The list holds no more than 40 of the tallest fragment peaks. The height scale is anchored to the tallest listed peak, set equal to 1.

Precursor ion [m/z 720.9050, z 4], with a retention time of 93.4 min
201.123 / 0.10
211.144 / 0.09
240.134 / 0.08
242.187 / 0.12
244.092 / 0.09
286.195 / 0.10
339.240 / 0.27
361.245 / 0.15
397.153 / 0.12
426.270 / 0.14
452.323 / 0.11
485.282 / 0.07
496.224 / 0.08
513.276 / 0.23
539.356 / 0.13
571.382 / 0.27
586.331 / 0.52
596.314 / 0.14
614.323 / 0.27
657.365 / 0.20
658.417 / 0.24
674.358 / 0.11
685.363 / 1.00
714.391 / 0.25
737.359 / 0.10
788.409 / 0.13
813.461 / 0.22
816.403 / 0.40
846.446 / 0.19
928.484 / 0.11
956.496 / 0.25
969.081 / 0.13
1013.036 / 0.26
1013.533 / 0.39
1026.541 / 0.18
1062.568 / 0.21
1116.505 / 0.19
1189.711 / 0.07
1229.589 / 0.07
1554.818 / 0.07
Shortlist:
  RAIGDTAMQDGLLVLHYGLVVSPLKIT, probability 0.99
PTMs: none; Formula: C130H218N34O37S; Calculated mass: 2879.5943 Da; Precursor error: -1.2 ppm; Matched intensity: 81%; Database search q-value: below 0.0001
Fragment assignments: 685.363 (b7); 586.331 (a6); 816.403 (b8); 1013.533 (b19^2+ isotope); 571.382 (y5); 614.323 (b6); 339.240 (internal PLK); 1013.036 (b19^2+); 956.496 (b18^2+); 658.417 (y6); 513.276 (b5); 1062.568 (b20^2+); 657.365 (a7); 1116.505 (b11); 846.446 (b16^2+); 361.245 (y3); 426.270 (internal SPLK); 596.314 (b6-18); 969.081 (y18^2+); 788.409 (a8); 242.187 (internal LK); 452.323 (internal PLKI); 286.195 (y5^2+); 211.144 (internal PL); 244.092 (internal QD); 1554.818 (b15); 485.282 (a5); 1189.711 (y11); 1229.589 (b12)

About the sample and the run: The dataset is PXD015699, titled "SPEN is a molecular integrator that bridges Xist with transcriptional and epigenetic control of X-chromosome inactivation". Biological source: Mus musculus. Experimental condition: material: nuclear extract; extract: GFP-trap immunoprecipitate. The proteins had been digested by trypsin. Acquired on Q Exactive HF-X with HCD.